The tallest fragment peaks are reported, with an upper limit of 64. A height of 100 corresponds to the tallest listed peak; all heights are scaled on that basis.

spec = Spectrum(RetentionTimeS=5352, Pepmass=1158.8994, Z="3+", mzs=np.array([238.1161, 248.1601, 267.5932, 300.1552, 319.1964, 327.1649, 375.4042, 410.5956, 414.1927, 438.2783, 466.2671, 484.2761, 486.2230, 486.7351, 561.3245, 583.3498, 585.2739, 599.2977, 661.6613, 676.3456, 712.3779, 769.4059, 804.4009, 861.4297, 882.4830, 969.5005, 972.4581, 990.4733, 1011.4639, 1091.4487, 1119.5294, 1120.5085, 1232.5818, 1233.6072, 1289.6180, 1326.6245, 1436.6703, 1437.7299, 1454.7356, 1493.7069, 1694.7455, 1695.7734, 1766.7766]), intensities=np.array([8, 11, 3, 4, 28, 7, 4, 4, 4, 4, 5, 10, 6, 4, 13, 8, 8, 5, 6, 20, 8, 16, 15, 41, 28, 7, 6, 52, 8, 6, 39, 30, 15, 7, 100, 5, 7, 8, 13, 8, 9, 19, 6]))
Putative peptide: ALLGEVEGLSLEDQPSAASNGFGLEEGGADELATK
P(correct): 0.99
Modifications: none; Theoretical neutral mass: 3473.6686 Da; Mass error: +2.2 ppm; Bond coverage: 18 of 34; From protein: Coatomer subunit alpha (SMACR_03535, A0A8S8ZZB5); Position in protein: 833-867
Interpreted peaks: 1289.6180 (y13), 990.4733 (y10), 861.4297 (y9), 1119.5294 (y11), 882.4830 (b9), 319.1964 (y3), 676.3456 (y6), 769.4059 (b8), 1232.5818 (y12), 804.4009 (y8), 1454.7356 (b14), 561.3245 (y5), 248.1601 (y2), 484.2761 (b5), 1493.7069 (y15), 1437.7299 (b14-NH3), 712.3779 (b7), 583.3498 (b6), 327.1649 (int PSAA), 1436.6703 (y14), 972.4581 (y10-H2O), 466.2671 (b5-H2O), 300.1552 (int LGE), 486.7351 (y10-H2O++)

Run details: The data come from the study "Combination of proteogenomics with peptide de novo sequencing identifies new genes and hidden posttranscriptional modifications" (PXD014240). organism=Sordaria macrospora. Recorded for this sample: strain: R19027 (wild type); genotype: wild type; genome: PRJNA391581; material: mycelium; time: 7 days; medium: BMM liquid medium; method: trypsin digestion, pH 8. Protein cleavage by trypsin.